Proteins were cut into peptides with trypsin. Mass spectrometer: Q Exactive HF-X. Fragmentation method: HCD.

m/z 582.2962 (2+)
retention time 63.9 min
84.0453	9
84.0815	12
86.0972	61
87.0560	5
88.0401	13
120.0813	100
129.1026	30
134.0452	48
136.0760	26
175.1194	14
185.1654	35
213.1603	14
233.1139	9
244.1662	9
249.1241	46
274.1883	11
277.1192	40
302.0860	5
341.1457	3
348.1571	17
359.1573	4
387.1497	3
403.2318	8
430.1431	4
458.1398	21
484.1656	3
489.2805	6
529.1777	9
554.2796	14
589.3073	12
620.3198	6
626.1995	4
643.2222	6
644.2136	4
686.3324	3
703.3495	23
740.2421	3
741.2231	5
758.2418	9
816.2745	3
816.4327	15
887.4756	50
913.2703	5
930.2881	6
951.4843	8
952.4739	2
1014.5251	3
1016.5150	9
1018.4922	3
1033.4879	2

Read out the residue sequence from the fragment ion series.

In neutral form, the 2+ precursor at m/z 582.2962 has a mass of 1162.578 Da.

From a start of water plus a proton (19.018), the y ions read from the C-terminal end:
y1 175.1194: +156.1016 = R
y2 274.1883: +99.0689 = V
y3 403.2318: +129.0435 = E
y4 589.3073: +186.0755 = W
y5 703.3495: +114.0422 = N
y6 816.4327: +113.0832 = L/I
y7 887.4756: +71.0429 = A
y8 1016.5150: +129.0394 = E
Delta mass, final y ion to intact peptide (MH+): 147.07 = F

Stepping through the b ions from the N-terminus, beginning from a proton (1.007):
b2 277.1192: +276.1119 = a gap that may be E + F (this step gives no order)
b3 348.1571: +71.0379 = A

Matched peptide: FEALNWEVR. Calculated mass: 1162.577 Da. The mass differences alone cannot distinguish L from I.

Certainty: 99%
Peaks accounted for: imm. E-H2O = 84.05, imm. L/I = 86.10, imm. N = 87.06, imm. F = 120.08, y1 = 175.12, a2 = 249.12, y2 = 274.19, b2 = 277.12, b3 = 348.16, y3 = 403.23, y4 = 589.31, y5-NH3 = 686.33, y5 = 703.35, y6 = 816.43, y7 = 887.48, y8 = 1016.52